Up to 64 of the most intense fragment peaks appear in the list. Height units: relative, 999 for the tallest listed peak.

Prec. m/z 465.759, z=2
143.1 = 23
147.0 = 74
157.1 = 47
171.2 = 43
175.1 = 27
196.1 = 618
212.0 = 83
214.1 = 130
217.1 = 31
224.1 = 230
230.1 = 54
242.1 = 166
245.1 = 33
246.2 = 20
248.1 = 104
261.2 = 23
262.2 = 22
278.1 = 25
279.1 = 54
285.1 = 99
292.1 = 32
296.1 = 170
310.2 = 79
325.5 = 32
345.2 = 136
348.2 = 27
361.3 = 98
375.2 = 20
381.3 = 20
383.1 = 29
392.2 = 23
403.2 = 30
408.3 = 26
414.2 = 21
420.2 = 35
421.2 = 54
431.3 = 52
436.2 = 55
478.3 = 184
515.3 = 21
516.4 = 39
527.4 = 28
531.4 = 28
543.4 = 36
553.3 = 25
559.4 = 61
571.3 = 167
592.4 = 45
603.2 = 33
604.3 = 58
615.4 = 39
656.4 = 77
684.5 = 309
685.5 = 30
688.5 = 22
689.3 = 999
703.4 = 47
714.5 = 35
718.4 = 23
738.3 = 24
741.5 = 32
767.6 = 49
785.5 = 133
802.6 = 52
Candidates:
1. QIPNPAYK | high
Modified residues: none
Chemical formula: C43H67N11O12
Theoretical neutral mass: 929.4971 Da
Backbone bonds with an ion: 5 of 7
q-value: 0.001
Labelled peaks: 147.0 y1 | 310.2 y2 | 381.3 y3 | 478.3 y4 | 689.3 y6 | 345.2 y6^2 | 242.1 b2 | 292.1 y2-H2O | 785.5 y7-NH3 | 224.1 b2-H2O | 436.2 b4-NH3 | 603.2 b6-H2O | 604.3 b6-NH3 | 214.1 a2

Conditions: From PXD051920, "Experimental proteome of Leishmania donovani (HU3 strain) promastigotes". The sample analysed here came from Leishmania donovani. Deep proteome profiling of Leishmania donovani HU3 promastigotes used for proteogenomic re-annotation of the genome, including new protein-coding genes, N-terminal extensions and post-translational modifications. A single cultured sample was digested by different procedures (S-Trap or in-gel, trypsin or chymotrypsin) and analysed by LC-MS/MS; there are no experimental groups. The sample: strain: HU3; material: promastigote cells; time: mid-logarithmic growth phase; medium: RPMI with 10% fetal bovine serum and hemin. The enzyme used for digestion was trypsin. Measured on LTQ Orbitrap Velos. Fragment tolerance: 0.5 m/z.